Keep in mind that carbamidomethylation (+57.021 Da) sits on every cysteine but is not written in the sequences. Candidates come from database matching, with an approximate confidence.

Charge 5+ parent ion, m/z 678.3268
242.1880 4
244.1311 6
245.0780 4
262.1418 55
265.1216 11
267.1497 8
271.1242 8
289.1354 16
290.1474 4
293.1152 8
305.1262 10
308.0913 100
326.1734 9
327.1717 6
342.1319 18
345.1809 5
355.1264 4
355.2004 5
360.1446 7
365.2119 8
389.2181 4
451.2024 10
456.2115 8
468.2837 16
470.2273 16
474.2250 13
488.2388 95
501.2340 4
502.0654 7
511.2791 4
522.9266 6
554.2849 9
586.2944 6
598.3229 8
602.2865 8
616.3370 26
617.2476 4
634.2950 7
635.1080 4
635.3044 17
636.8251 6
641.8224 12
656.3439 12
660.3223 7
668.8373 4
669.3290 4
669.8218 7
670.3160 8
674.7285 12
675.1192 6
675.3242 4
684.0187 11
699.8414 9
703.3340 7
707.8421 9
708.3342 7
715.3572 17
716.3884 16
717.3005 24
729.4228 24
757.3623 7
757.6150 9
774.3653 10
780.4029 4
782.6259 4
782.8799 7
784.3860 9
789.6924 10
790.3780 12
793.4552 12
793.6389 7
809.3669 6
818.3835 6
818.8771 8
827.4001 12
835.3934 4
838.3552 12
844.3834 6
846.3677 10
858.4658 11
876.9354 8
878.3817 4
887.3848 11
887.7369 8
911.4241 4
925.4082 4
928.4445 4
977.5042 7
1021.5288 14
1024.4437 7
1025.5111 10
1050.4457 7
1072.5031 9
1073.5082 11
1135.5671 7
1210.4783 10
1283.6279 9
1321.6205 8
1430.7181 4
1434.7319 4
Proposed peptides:
- TDKEQDEGFCKPSIVSHFFNYEIKPEDK (prob. 99%)
Modifications: only the fixed ones
Calculated mass: 3386.5765 Da
Precursor mass error: +6.2 ppm
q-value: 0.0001
Measured neutral mass: 3386.598 Da
Stretches of unproven order: T1-D2, G8-F9, P12-I14, P25-E26, D27-K28
Assigned peaks:
262.1418 y2
488.2388 y4
616.3370 y5
729.4228 y6
365.2119 y6++
858.4658 y7
1021.5288 y8
1135.5671 y9
641.8224 y10++
715.3572 y11++
522.9266 y12+++
827.4001 y13++
876.9354 y14++
1025.5111 y17++
684.0187 y17+++
635.1080 y26^5
345.1809 b3
474.2250 b4
602.2865 b5
717.3005 b6
846.3677 b7
1050.4457 b9
1210.4783 b10
818.3835 b14++
911.4241 b16++
789.6924 b20+++
244.1311 y2-H2O
470.2273 y4-H2O
598.3229 y5-H2O
818.8771 y13-NH3++
327.1717 b3-H2O
456.2115 b4-H2O
809.3669 b14-H2O++
674.7285 precursor-H2O^5
242.1880 internal-IK
245.0780 internal-DE
265.1216 internal-YE-CO
289.1354 internal-CK
293.1152 internal-YE
342.1319 internal-PED
355.2004 internal-KPE
468.2837 internal-EIKP
501.2340 internal-DKEQ

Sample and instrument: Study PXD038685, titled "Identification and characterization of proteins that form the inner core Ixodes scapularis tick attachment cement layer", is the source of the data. The study's record names Ixodes scapularis and Oryctolagus cuniculus. The study identifies proteins forming the inner core layer of Ixodes scapularis attachment cement, aiming to find targets whose disruption would prevent tick feeding. Cement was isolated by laser-capture microdissection from cryosections of rabbit skin biopsies at sites where adult female ticks had been attached for 6 h or 24 h, and proteins were identified by LC-MS/MS, with unfed tick mouthparts used for comparison. Experimental condition: extract: urea protein extract, trypsin digest. Proteins were proteolysed with trypsin. Acquisition instrument: Q Exactive HF.